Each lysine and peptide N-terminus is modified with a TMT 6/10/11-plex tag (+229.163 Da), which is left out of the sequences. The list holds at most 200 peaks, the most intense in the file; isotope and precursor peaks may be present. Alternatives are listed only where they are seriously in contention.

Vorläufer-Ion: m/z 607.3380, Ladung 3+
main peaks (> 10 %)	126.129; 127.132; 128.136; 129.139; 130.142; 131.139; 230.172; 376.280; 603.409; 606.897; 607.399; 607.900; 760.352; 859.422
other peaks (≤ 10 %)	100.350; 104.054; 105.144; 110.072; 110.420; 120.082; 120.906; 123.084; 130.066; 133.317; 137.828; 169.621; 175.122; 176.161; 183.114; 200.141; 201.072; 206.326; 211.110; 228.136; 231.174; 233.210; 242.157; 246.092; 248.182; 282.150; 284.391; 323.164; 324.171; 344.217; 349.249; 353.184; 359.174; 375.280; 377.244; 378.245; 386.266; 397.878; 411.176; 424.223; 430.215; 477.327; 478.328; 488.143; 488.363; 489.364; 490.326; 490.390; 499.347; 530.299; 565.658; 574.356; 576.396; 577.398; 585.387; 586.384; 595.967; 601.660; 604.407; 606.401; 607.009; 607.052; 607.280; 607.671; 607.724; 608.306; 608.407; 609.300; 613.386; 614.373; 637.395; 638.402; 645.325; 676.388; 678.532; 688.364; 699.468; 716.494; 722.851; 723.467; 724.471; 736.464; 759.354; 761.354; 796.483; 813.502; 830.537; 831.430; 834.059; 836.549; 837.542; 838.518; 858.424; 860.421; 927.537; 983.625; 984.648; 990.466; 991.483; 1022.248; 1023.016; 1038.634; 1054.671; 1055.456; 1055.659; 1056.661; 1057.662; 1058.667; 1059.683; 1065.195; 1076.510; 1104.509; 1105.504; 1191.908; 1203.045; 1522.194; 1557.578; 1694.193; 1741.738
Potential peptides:
1. NWDDVMNLNIK	secure, 99%
PTMs: only the fixed ones | Molecular formula: C75[13C]8H132N18[15N]2O23S | Monoisotopic mass: 1818.9704 Da | Backbone bonds with an ion: 10 of 10 | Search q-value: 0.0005
Annotation: imm M (104.054), reporter (126.129), reporter (127.132), reporter (128.136), reporter (129.139), reporter (130.142), reporter (131.139), NL-CO internal (200.141), NL internal (228.136), tag ion (230.172), tag ion+i (231.174), MN internal (246.092), b1 (344.217), y1 (376.280), y2 (489.364), b2 (530.299), y3-NH3 (586.384), precursor-NH3^3 (601.660), y3 (603.409), y3+i (604.407), b3 (645.325), y4-NH3 (699.468), y4 (716.494), b4 (760.352), b4+i (761.354), y5 (830.537), a5 (831.430), b5 (859.422), b5+i (860.421), b6 (990.466), a7 (1076.510), b7 (1104.509), b7+i (1105.504)

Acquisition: Proteolysis: trypsin. Fragmentation | HCD.